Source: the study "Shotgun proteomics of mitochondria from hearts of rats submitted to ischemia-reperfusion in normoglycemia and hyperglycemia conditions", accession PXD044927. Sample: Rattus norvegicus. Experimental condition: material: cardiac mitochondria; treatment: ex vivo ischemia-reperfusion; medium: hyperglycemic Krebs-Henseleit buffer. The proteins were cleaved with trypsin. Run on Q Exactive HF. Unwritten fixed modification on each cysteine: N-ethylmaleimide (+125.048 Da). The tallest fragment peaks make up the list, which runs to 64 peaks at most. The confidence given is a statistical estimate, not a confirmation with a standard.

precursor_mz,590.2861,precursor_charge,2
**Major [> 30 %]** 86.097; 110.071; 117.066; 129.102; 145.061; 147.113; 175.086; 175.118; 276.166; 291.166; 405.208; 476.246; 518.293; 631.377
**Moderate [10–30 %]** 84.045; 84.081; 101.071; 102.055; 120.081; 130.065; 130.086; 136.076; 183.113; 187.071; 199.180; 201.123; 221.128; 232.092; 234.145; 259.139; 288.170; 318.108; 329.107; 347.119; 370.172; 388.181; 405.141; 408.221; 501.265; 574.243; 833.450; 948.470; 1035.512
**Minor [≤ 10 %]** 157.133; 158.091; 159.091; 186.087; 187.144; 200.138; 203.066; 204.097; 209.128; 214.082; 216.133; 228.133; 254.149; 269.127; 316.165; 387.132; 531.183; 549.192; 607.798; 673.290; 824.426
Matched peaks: y1 (147.113) | y2 (234.145) | y3 (291.166) | y4 (405.208) | y5 (518.293) | y6 (631.377) | y7 (833.450) | y8 (948.470) | y9 (1035.512) | b2 (145.061) | b3 (232.092) | b4 (347.119) | b5 (549.192) | y1-H2O (129.102) | y1-NH3 (130.086) | y2-H2O (216.133) | y4-NH3 (388.181) | y5-NH3 (501.265) | y7-H2O²⁺ (408.221) | b3-H2O (214.082) | b4-H2O (329.107) | b5-H2O (531.183) | a2 (117.066) | a3 (204.097) | int LN-CO (200.138) | int SD (203.066) | int LN (228.133) | int W[Oxidation]I-CO (288.170) | int W[Oxidation]I (316.165) | int DW[Oxidation] (318.108) | int SDW[Oxidation]-H2O (387.132) | int SDW[Oxidation] (405.141) | imm(K-NH3) (84.081) | imm(L/I) (86.097) | imm(W) (159.091)
Proposed sequence: SGSDW[Oxidation]ILNGSK
Est. probability: 0.90
Chemical formula: C50H78N14O19
Theoretical neutral mass: 1178.5568 Da
Mass error: +0.7 ppm
Bond coverage: 9 of 10
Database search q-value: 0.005
Taxon: Rattus norvegicus
Observed mass: 1178.558 Da
Stretches of unproven order: S1-G2